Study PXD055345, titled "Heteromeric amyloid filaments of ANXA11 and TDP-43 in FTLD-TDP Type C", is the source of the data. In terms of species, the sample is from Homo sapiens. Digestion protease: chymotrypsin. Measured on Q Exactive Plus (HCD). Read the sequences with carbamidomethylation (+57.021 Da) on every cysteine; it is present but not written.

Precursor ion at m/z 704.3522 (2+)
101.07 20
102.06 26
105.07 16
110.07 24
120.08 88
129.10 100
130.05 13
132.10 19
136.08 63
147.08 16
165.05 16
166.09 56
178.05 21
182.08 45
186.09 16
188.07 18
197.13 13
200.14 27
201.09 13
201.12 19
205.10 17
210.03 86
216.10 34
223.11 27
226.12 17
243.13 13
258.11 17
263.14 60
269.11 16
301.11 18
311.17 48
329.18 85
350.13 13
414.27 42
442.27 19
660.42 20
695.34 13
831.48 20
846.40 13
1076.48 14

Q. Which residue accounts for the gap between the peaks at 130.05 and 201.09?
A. A difference of 71.04 is observed; it matches alanine (A), residue mass 71.04.

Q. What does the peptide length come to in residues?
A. The peptide has 13 residues.

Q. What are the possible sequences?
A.
1. (ac)-SAGGDFGNPLRKF	near certain, 99%

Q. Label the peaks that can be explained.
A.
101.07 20 ?
102.06 26 a1
105.07 16 ?
110.07 24 ?
120.08 88 imm F
129.10 100 ?
130.05 13 b1
132.10 19 ?
136.08 63 ?
147.08 16 ?
165.05 16 ?
166.09 56 y1
178.05 21 ?
182.08 45 ?
186.09 16 internal-AGG
188.07 18 ?
197.13 13 ?
200.14 27 ?
201.09 13 b2
201.12 19 ?
205.10 17 ?
210.03 86 ?
216.10 34 ?
223.11 27 ?
226.12 17 ?
243.13 13 ?
258.11 17 b3
263.14 60 ?
269.11 16 ?
301.11 18 internal-AGGD
311.17 48 ?
329.18 85 ?
350.13 13 ?
414.27 42 ?
442.27 19 ?
660.42 20 y5
695.34 13 prec-H2O^2
831.48 20 y7
846.40 13 ?
1076.48 14 ?

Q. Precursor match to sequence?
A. The deviation from the calculated m/z of 704.3544 is -3.1 ppm.

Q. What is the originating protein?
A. Ras-related protein Rab-6B (RAB6B, Q9NRW1), residues 2 to 14 (shared; other genes: 2).

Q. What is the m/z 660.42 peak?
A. m/z 660.42 corresponds to y5, i.e. the last 5 residues (PLRKF), charge 1+.

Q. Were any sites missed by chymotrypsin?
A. Missed cleavages: 2; C-terminal to F6 and L10.